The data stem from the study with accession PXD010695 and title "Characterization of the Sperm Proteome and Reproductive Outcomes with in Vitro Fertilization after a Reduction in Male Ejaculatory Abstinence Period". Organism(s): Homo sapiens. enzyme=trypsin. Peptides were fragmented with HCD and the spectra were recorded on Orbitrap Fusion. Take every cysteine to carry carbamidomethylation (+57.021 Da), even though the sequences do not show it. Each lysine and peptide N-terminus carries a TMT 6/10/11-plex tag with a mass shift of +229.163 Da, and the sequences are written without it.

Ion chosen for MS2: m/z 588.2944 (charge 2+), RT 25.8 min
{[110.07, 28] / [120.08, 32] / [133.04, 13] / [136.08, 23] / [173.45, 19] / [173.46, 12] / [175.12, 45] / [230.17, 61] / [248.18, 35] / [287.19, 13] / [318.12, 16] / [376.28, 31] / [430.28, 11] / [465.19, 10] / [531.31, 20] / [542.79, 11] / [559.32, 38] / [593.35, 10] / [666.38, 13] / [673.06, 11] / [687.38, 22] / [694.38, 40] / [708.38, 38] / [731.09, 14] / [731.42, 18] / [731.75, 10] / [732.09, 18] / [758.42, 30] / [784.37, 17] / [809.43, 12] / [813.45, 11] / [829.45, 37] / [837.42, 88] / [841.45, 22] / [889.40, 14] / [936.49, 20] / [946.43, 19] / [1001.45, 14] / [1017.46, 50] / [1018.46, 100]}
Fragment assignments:
175.12	y1
889.40	y6
287.19	b1
531.31	b3
694.38	b4
841.45	b5
318.12	y2-NH3
465.19	y3-NH3
666.38	a4
813.45	a5
120.08	imm. F
133.04	imm. C(cam)
136.08	imm. Y
230.17	tag ion
Proposed peptides:
1. GPFYFCR, firm, 98%
Mods: only the fixed ones
Chemical formula: C53[13C]4H79N12[15N]O12S
Theoretical neutral mass: 1174.5796 Da
Error: -4.6 ppm
Explained intensity: 32%
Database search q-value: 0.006
From protein: Ral GTPase-activating protein subunit alpha-2 (RALGAPA2, Q2PPJ7)
Location: 1599-1605
Order not shown by the fragments: P2-F3
Probably mixed in: SLYDEVAAQGEVVR, charge 3, m/z 588.98; its peaks: b2 430.28, y5 559.32, b3 593.35, y6 687.38, b4 708.38, y7 758.42, y8 829.45, b5 837.42, b6 936.49